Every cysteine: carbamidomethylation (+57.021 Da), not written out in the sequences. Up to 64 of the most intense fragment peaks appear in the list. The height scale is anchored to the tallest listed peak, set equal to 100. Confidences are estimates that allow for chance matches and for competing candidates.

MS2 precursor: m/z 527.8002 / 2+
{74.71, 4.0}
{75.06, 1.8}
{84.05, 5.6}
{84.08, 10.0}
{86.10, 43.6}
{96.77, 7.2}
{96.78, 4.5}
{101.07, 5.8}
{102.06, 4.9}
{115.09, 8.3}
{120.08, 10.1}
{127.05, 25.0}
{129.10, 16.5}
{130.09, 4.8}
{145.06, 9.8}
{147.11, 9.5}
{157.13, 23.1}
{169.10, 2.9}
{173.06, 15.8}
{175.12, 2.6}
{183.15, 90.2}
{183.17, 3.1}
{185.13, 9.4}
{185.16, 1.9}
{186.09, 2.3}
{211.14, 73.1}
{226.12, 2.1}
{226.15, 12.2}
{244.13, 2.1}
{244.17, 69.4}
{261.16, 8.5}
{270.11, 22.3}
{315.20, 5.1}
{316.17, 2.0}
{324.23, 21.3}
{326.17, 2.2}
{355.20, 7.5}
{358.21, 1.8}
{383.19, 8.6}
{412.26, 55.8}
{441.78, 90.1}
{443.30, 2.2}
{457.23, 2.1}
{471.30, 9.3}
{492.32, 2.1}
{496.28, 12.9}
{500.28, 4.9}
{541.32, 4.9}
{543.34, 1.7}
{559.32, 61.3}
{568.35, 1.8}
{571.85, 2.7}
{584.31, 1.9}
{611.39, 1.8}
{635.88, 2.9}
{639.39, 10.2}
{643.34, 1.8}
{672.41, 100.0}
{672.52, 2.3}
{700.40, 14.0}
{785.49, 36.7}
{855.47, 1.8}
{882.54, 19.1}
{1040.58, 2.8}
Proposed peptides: {"GDPLLFPAPK": "99%"}
Formula: C51H79N11O13
Error: -0.0 ppm
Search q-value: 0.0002
Neutral mass: 1053.586 Da
Order not fixed by the main ion series: G1-D2
What each peak is:
y1	147.11
y2	244.17
y3	315.20
y4	412.26
y5	559.32
y6	672.41
y7	785.49
y8	882.54
y8²⁺	441.78
b2	173.06
b3	270.11
b4	383.19
b5	496.28
b6	643.34
y1-H2O	129.10
y1-NH3	130.09
y2-H2O	226.15
a2	145.06
a4	355.20
internal PA	169.10
internal PL-CO	183.15
internal PL	211.14
internal LF	261.16
internal FPA	316.17
internal PLL	324.23
internal DPL	326.17
internal LFP	358.21
internal PLLF	471.30
internal PLLFP	568.35
internal PLLFPA	639.39
K-NH3 immonium	84.08
L/I immonium	86.10
F immonium	120.08

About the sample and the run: Proteins were subjected to digestion with trypsin. Instrument: Q Exactive; fragmentation: HCD.